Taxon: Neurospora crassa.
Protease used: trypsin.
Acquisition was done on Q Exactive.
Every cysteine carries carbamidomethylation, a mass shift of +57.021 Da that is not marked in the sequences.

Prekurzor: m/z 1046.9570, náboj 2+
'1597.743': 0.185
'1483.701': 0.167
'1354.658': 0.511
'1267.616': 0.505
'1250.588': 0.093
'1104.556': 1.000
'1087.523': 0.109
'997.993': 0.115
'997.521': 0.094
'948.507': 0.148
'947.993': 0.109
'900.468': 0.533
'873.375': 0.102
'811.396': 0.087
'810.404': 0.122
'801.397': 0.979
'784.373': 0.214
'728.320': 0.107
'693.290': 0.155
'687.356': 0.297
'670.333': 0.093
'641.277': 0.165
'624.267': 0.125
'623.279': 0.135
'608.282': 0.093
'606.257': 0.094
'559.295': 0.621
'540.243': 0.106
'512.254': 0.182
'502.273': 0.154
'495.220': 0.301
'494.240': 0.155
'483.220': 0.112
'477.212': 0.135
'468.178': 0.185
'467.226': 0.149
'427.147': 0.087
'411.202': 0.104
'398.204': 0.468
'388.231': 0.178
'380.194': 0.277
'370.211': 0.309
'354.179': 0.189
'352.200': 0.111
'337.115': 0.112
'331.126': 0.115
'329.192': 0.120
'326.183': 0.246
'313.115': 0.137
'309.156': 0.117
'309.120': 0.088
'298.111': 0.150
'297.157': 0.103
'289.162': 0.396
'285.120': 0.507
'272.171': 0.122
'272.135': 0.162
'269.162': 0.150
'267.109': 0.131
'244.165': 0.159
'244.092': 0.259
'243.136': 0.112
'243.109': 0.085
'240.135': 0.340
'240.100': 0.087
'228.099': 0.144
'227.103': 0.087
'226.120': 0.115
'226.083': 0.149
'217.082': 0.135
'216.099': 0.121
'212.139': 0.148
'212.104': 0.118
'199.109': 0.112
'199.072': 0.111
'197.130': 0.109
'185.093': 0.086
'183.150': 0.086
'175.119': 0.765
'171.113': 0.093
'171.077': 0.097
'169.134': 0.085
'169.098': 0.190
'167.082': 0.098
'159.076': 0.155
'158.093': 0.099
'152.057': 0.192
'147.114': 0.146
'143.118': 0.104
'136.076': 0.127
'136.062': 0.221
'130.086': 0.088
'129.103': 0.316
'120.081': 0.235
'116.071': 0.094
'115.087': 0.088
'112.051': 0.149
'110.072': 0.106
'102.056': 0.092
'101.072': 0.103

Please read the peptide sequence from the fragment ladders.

The precursor ion at m/z 1046.9570 carries charge 2+, so its neutral mass is 2091.899 Da.

Beginning at water plus a proton (19.018), read the y ions from the C-terminus:
y1 175.119: +156.101 = R
y2 289.162: +114.043 = N
y3 388.231: +99.069 = V
y4 502.273: +114.042 = N
y5 559.295: +57.022 = G
y6 687.356: +128.061 = Q
y7 801.397: +114.041 = N
y8 900.468: +99.071 = V
y10 1104.556: +204.088 = a gap that could be F + G
y11 1267.616: +163.060 = Y
y12 1354.658: +87.042 = S
y13 1483.701: +129.043 = E
y14 1597.743: +114.042 = N
Remainder from the last y ion to MH+: 495.16 = a stretch that the mass alone does not identify

So far the sequence reads (495.16 Da)NESY(204.088 Da)VNQGNVNR, with masses in place of the unread parts.

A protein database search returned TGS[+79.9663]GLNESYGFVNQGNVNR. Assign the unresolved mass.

TGS[+79.9663]GL weighs 495.173, for the gap of 495.16.
GF weighs 204.090, for the gap of 204.088.
Whole peptide: calculated 2091.901 Da, measured 2091.899.

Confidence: firm
Interpreted peaks: 101.07 [imm Q], 102.06 [imm E], 120.08 [imm F], 136.08 [imm Y], 143.12 [internal-GL-CO], 158.09 [y(1)-NH3], 159.08 [b(2)], 171.11 [internal-GL], 175.12 [y(1)], 199.07 [internal-ES-H2O], 216.10 [internal-NE-CO], 217.08 [internal-ES], 226.08 [internal-NE-H2O], 228.10 [b(3)-H3PO4], 243.11 [internal-NQ], 244.09 [internal-NE], 272.14 [y(2)-NH3], 285.12 [b(4)-H3PO4], 289.16 [y(2)], 313.12 [internal-NES-H2O], 331.13 [internal-NES], 388.23 [y(3)], 398.20 [b(5)-H3PO4], 467.23 [internal-YGFV], 502.27 [y(4)], 512.25 [b(6)-H3PO4], 559.30 [y(5)], 670.33 [y(6)-NH3], 687.36 [y(6)], 728.32 [b(8)-H3PO4], 784.37 [y(7)-NH3], 801.40 [y(7)], 900.47 [y(8)], 1087.52 [y(10)-NH3], 1104.56 [y(10)], 1250.59 [y(11)-NH3], 1267.62 [y(11)], 1354.66 [y(12)], 1483.70 [y(13)], 1597.74 [y(14)]